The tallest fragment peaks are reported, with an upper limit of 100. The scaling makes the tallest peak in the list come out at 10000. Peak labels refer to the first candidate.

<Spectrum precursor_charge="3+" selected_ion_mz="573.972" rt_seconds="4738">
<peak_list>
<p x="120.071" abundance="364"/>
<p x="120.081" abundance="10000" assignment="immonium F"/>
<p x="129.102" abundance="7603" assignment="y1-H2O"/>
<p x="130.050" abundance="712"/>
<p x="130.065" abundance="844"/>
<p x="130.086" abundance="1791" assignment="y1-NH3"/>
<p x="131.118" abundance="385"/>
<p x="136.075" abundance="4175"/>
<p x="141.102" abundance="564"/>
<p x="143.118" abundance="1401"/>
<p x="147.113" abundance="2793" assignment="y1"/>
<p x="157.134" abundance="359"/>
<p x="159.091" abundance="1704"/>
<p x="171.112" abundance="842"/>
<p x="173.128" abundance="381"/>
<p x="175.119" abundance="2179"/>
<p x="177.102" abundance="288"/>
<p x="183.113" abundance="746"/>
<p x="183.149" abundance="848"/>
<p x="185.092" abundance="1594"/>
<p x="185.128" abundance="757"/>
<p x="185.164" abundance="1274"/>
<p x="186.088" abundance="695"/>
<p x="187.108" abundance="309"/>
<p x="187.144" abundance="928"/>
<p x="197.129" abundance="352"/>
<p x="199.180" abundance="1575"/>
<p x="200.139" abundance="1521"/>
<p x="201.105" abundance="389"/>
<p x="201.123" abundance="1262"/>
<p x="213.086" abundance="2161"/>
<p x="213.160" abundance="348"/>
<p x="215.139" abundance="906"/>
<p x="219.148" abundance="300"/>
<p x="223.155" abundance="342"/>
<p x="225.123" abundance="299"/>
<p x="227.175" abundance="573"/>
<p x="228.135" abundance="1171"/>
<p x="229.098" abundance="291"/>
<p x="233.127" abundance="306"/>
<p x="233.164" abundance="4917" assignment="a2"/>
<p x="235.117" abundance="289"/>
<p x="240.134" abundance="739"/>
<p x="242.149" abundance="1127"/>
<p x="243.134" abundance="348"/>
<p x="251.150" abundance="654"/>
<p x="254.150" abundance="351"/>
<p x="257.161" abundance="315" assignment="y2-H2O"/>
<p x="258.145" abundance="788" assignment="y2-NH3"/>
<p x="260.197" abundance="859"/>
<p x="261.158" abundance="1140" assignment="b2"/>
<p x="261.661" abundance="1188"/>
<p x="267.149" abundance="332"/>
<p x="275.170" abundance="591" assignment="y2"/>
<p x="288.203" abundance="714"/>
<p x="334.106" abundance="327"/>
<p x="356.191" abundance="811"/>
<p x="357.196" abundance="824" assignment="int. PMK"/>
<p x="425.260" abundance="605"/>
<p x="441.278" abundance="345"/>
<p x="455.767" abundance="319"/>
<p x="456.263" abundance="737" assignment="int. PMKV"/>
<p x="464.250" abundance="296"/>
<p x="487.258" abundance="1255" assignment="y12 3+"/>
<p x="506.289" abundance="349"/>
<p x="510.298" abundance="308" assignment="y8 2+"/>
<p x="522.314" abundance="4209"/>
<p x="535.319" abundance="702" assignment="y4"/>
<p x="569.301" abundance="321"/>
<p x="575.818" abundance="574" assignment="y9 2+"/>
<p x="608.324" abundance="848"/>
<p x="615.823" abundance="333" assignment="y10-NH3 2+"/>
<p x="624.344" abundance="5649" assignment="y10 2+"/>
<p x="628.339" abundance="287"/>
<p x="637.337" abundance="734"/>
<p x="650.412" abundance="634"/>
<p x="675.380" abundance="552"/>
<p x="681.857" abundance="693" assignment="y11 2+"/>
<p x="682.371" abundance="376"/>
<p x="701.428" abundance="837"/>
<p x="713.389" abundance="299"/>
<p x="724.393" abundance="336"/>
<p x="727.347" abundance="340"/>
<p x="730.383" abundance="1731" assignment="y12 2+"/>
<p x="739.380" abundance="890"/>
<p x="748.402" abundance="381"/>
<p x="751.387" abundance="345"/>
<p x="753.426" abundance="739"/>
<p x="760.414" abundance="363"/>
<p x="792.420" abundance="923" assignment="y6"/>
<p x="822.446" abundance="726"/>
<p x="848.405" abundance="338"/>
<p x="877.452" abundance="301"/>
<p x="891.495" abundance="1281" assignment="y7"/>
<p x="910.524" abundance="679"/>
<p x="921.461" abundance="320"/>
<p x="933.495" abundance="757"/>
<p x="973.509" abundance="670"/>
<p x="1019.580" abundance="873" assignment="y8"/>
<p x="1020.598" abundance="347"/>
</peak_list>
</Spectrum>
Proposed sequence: FLPDPMKVQEFLQK
Reliability: good
Calculated mass: 1718.9066 Da; Intensity explained: 44%; Bonds covered: 10 of 13; Order not shown by the fragments: F1-L2, Q9-E10, F11-L12

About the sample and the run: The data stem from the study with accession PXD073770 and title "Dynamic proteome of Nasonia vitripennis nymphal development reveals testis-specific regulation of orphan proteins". Sample organism: Nasonia vitripennis. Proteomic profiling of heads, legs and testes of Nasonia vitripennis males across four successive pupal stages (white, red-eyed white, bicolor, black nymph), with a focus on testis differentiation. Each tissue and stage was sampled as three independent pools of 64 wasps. Digestion was done with trypsin. Which instrument? Q Exactive HF.